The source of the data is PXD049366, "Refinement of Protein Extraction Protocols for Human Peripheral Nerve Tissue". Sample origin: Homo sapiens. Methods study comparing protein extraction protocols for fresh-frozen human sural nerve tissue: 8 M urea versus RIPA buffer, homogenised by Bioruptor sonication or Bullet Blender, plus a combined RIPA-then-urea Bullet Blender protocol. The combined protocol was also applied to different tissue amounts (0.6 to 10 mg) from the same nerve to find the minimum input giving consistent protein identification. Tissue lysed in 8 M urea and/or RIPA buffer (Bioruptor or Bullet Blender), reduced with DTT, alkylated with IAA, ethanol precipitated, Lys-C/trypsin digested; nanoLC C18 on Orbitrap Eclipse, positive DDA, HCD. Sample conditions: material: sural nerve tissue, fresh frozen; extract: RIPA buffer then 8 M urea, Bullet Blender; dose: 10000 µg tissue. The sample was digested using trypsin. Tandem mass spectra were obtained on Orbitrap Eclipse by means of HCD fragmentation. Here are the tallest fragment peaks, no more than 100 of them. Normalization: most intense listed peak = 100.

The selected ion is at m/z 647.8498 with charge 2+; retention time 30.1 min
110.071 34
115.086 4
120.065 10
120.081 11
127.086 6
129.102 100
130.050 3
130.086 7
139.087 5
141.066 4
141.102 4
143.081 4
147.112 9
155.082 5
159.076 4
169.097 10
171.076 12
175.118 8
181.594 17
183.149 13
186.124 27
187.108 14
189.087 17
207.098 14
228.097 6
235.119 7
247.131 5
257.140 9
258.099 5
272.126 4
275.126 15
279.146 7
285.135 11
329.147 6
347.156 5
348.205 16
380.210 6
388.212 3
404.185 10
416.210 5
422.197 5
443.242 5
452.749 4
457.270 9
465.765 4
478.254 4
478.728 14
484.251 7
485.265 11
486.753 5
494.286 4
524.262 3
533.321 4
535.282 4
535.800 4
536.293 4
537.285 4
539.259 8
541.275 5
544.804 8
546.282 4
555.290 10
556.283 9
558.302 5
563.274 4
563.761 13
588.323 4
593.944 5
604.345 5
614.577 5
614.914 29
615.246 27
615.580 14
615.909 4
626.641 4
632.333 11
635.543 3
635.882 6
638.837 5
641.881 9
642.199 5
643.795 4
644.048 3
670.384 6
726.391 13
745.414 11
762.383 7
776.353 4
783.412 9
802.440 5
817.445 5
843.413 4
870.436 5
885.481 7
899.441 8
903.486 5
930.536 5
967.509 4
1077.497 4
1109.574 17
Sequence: GKPIHHFLGTST (99%)
Elemental formula: C59H91N17O16
Monoisotopic mass: 1293.6830 Da
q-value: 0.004
Protein match: All-trans-retinol dehydrogenase [NAD(+)] ADH1B (ADH1B, P00325)
Residues: 135-146
Taxon: Homo sapiens
Observed mass: 1293.685 Da
Cleavage: one end was not made by the enzyme
Order taken from the database: G1-K2, P3-I4
Fragment matches: 120.065 (y1), 207.098 (y2), 478.254 (y5), 762.383 (y7), 899.441 (y8), 1109.574 (y10), 555.290 (y10^2), 186.124 (b2), 533.321 (b5), 670.384 (b6), 817.445 (b7), 930.536 (b8), 465.765 (b8^2), 494.286 (b9^2), 544.804 (b10^2), 588.323 (b11^2), 189.087 (y2-H2O), 347.156 (y4-H2O), 546.282 (y10-H2O^2), 169.097 (b2-NH3), 535.800 (b10-H2O^2), 536.293 (b10-NH3^2), 638.837 (precursor-H2O^2), 348.205 (int. PIH), 388.212 (int. IHH), 422.197 (int. HHF), 485.265 (int. PIHH), 535.282 (int. IHHF), 632.333 (int. PIHHF), 745.414 (int. PIHHFL), 110.071 (imm. H), 120.081 (imm. F)